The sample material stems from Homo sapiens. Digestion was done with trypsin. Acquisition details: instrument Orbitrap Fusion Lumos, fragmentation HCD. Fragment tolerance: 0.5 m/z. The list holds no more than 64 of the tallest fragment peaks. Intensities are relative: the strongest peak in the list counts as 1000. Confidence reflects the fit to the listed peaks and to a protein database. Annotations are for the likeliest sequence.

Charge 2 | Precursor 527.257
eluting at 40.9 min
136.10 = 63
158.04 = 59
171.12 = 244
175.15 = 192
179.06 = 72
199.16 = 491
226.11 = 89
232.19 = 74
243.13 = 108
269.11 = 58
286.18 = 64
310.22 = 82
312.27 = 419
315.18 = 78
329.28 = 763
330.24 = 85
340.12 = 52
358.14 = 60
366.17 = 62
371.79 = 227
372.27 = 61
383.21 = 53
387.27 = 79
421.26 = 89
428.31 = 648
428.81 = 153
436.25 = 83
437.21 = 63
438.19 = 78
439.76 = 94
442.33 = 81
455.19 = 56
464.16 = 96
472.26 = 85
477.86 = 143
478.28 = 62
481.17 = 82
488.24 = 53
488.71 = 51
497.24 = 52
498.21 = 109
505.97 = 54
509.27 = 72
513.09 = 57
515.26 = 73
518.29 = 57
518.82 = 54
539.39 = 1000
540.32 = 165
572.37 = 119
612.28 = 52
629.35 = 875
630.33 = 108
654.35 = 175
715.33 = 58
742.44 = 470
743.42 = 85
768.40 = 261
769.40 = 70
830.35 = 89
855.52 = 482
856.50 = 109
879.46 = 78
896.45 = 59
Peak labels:
| m/z | ion |
|---|---|
| 158.04 | b1+ |
| 175.15 | y1+ |
| 232.19 | y2+ |
| 269.11 | b2-NH3+ |
| 286.18 | b2+ |
| 329.28 | y3+ |
| 372.27 | a3+ |
| 383.21 | b3-NH3+ |
| 439.76 | y8-H2O++ |
| 442.33 | y4+ |
| 497.24 | b4-H2O+ |
| 498.21 | b4-NH3+ |
| 515.26 | b4+ |
| 518.29 | precursor-H2O++ |
| 539.39 | y5+ |
| 540.32 | y5+ isotope |
| 612.28 | b5+ |
| 654.35 | y6+ |
| 768.40 | y7+ |
| 769.40 | y7+ isotope |
| 896.45 | y8+ |
Hits:
  [+43.0058]-NQNDPLPGR 85%
Modified residues: carbamylation on the N-terminus
Molecular formula: C42H68N16O16
Intensity explained: 35%
Stretches of unproven order: none